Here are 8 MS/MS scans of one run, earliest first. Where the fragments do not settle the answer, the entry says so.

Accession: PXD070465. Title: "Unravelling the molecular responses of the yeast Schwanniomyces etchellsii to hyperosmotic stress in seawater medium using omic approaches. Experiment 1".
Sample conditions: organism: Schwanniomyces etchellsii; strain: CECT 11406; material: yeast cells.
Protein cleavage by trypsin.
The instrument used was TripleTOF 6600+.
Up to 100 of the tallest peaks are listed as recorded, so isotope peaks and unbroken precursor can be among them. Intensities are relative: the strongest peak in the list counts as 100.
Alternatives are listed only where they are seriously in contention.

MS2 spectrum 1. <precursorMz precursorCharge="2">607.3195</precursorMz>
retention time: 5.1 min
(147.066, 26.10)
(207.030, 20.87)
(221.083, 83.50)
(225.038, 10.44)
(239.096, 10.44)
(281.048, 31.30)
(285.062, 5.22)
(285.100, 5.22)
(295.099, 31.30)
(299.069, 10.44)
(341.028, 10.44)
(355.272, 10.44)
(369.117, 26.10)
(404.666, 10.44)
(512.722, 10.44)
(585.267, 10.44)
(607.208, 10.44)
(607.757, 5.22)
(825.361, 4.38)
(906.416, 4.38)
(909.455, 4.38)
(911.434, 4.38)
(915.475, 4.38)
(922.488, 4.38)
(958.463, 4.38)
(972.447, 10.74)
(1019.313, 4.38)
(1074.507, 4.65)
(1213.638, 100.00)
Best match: no reliable match
Precursor neutral mass: 1212.624 Da

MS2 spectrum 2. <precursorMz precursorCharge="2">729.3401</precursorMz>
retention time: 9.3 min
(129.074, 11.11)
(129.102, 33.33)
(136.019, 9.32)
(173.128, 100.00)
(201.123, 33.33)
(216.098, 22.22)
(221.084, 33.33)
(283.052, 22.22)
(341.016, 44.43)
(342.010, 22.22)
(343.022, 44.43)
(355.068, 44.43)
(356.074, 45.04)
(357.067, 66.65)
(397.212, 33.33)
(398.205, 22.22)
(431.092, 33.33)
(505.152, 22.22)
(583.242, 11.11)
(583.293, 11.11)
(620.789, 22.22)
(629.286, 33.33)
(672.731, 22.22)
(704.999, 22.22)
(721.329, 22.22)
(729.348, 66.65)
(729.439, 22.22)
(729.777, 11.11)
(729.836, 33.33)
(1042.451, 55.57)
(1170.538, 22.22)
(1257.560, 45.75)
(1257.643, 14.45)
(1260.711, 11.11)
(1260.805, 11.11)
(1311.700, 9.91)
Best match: SISQNTDESVSYK (prob. 80%); or something unlisted (prob. 20%)
Precursor neutral mass: 1456.666 Da
Peak annotations: 173.13 -> a2, 729.35 -> prec^2, 1042.45 -> y9, 1257.56 -> y11, 129.10 -> y1-H2O, 201.12 -> b2, 397.21 -> y3, 629.29 -> y11^2, 398.21 -> b4-H2O, 1170.54 -> y10

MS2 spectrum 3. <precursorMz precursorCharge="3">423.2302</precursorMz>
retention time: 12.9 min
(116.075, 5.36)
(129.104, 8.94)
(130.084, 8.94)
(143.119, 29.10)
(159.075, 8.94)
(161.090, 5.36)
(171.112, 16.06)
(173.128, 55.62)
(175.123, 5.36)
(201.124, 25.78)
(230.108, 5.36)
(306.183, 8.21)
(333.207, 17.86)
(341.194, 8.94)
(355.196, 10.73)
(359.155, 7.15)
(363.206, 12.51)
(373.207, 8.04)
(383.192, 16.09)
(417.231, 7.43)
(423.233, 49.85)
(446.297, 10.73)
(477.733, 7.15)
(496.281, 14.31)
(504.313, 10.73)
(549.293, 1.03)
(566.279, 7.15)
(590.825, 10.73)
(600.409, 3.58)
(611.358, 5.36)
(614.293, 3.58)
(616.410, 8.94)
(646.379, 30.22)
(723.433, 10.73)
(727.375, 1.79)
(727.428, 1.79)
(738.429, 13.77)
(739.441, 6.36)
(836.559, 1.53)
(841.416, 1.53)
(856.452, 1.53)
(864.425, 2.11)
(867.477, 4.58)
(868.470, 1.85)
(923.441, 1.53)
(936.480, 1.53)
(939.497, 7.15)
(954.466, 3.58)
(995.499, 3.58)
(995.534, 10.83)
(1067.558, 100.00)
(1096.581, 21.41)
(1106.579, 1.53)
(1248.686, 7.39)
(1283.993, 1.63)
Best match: SIINDIRDHGK (prob. 80%); or something unlisted (prob. 20%)
Precursor neutral mass: 1266.669 Da
Peak annotations: 1067.56 -> y9, 173.13 -> a2, 201.12 -> b2, 363.21 -> y6^2, 590.83 -> y10^2, 130.08 -> y1-NH3, 341.19 -> y3, 417.23 -> prec-H2O^3, 477.73 -> y8^2, 954.47 -> y8, 936.48 -> y8-H2O

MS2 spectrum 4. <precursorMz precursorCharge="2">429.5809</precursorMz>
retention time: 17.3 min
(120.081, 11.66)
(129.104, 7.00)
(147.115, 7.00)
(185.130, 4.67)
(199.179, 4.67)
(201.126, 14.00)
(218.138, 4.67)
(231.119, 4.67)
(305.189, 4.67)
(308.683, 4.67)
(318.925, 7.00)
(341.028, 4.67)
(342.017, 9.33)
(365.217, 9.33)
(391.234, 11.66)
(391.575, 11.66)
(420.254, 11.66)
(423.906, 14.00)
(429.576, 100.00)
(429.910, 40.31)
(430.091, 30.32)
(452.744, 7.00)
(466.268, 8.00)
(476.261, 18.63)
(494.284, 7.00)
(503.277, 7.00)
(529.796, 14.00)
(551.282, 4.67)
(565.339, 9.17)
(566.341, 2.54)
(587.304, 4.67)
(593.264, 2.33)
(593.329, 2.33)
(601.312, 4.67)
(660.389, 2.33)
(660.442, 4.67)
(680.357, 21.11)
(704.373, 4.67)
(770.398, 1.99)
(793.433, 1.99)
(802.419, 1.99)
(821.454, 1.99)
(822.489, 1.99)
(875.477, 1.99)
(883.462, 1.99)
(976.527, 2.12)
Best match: unknown
Precursor neutral mass: 857.147 Da
Part of the spectrum fits: DLKHIDVTFAK, 3+, precursor 429.57. Ions: 365.22 -> y3, 466.27 -> y4, 565.34 -> y5, 680.36 -> y6, 821.45 -> b7

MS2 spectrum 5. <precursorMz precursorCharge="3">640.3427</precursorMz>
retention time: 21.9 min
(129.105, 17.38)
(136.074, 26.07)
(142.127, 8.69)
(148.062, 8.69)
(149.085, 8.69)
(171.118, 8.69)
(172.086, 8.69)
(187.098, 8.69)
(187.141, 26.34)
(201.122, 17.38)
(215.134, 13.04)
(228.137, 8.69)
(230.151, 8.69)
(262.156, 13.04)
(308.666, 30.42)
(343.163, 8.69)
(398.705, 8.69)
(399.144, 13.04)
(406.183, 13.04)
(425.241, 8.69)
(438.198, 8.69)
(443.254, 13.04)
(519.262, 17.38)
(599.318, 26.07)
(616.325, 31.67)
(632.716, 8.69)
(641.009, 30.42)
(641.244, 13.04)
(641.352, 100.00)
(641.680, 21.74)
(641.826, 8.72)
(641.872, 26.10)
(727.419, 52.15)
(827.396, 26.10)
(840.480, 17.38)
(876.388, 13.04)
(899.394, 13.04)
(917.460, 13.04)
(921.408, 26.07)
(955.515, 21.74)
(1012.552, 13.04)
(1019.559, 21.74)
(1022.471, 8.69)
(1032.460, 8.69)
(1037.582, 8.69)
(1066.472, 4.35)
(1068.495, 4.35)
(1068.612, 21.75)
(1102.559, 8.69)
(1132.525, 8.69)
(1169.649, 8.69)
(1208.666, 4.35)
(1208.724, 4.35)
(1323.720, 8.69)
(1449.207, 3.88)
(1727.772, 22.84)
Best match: none found
Precursor neutral mass: 1918.006 Da

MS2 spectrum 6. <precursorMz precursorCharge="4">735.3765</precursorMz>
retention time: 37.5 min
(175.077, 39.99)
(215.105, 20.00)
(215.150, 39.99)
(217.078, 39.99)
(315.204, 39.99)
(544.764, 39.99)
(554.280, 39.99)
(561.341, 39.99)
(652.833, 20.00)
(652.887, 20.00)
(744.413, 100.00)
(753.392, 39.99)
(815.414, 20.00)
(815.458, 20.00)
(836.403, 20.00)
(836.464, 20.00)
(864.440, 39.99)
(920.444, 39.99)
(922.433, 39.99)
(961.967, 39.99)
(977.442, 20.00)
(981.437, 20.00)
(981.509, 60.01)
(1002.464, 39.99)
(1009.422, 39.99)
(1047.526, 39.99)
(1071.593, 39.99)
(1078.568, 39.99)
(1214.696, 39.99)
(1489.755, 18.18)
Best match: SDALKWYLTDSANEMKEVLSTQLAPK (prob. 35%); or something unlisted (prob. 65%)
Precursor neutral mass: 2937.477 Da
Peak annotations: 744.41 -> y7, 981.51 -> y18^2, 315.20 -> y3, 864.44 -> b7, 1078.57 -> b9

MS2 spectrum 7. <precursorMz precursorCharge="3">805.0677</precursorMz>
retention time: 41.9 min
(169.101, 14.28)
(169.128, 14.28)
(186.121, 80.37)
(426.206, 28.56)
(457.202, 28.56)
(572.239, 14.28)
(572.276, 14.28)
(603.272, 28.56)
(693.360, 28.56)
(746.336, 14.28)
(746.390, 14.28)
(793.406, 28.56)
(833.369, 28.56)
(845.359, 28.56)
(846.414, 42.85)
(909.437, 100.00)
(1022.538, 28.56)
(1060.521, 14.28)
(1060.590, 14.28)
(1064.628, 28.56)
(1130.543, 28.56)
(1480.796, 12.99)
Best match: unknown
Precursor neutral mass: 2412.181 Da

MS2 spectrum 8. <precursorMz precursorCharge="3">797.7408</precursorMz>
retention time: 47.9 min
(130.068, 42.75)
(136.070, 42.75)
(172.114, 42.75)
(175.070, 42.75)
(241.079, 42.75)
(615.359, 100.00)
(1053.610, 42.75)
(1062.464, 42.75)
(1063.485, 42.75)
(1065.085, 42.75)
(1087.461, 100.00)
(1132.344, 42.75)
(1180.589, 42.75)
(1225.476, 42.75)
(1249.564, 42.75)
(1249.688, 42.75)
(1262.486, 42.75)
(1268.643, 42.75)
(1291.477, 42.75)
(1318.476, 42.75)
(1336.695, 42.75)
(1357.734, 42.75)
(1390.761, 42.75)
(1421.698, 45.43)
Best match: unidentified
Precursor neutral mass: 2390.201 Da